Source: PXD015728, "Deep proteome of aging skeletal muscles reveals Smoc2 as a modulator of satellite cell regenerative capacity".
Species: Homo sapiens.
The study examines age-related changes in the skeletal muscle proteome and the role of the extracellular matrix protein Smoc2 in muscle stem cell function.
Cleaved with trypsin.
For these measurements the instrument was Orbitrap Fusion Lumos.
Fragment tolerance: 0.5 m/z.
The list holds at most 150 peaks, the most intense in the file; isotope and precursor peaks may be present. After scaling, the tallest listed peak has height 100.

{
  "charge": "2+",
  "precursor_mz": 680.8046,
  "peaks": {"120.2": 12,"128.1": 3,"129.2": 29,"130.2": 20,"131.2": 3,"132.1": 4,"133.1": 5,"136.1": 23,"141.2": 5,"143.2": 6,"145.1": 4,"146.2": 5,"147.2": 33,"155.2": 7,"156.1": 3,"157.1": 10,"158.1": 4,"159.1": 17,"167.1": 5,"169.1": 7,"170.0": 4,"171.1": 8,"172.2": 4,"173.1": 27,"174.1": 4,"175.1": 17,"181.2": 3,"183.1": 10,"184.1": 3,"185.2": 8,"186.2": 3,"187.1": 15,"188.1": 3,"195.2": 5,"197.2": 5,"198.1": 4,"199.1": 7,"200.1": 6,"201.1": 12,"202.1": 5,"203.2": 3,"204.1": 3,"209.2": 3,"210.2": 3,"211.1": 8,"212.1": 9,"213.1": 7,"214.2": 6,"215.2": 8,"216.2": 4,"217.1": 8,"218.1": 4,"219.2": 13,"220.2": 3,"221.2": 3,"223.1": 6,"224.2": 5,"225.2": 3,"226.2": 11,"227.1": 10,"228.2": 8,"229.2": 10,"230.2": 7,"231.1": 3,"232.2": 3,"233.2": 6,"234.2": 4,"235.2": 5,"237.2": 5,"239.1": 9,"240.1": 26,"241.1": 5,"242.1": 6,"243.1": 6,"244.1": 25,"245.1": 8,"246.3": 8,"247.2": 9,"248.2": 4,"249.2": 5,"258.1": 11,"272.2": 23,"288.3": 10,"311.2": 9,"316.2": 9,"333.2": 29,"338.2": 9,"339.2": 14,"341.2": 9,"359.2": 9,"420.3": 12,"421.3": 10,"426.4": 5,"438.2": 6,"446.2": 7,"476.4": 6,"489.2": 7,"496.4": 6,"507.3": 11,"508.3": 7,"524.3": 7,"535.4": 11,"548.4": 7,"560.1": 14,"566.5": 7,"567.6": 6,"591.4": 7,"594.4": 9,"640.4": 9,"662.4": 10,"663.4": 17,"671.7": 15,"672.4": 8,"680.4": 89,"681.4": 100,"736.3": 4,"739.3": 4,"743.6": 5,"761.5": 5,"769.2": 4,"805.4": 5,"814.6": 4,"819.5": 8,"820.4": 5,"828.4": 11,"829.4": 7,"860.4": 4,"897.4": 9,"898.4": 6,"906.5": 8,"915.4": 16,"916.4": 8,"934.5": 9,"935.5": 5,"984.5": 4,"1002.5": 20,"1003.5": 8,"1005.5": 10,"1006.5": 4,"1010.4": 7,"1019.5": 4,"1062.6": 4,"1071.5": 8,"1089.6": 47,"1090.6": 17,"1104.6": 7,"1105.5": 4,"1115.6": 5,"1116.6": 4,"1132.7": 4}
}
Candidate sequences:
* DGVSSSFSSSSWK	99%
Formula: C58H85N15O23 | Calculated mass: 1359.5943 Da | Matched intensity: 30% | Cleavages seen: 10 of 12 | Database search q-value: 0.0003 | From protein: HEAT repeat-containing protein 6 (HEATR6, Q6AI08) | Protein positions: 380-392 | Organism: Homo sapiens | Neutral mass: 1359.595 Da | Order taken from the database: D1-G2, F7-S8
Annotated peaks:
  1089.6 y10
  147.2 y1
  333.2 y2
  129.2 y1-H2O
  173.1 b2
  244.1 a3
  272.2 b3
  1002.5 y9
  159.1 W immonium
  1090.6 y10 13C
  915.4 y8
  671.7 prec-H2O++
  420.3 y3
  120.2 F immonium
  828.4 y7
  507.3 y4
  359.2 b4
  341.2 b4-H2O
  594.4 y5
  316.2 y2-NH3
  1071.5 y10-H2O
  1003.5 y9 13C
  916.4 y8 13C
  829.4 y7 13C
  1010.4 b11-H2O
  446.2 b5
  155.2 b2-H2O
  145.1 a2
  984.5 y9-H2O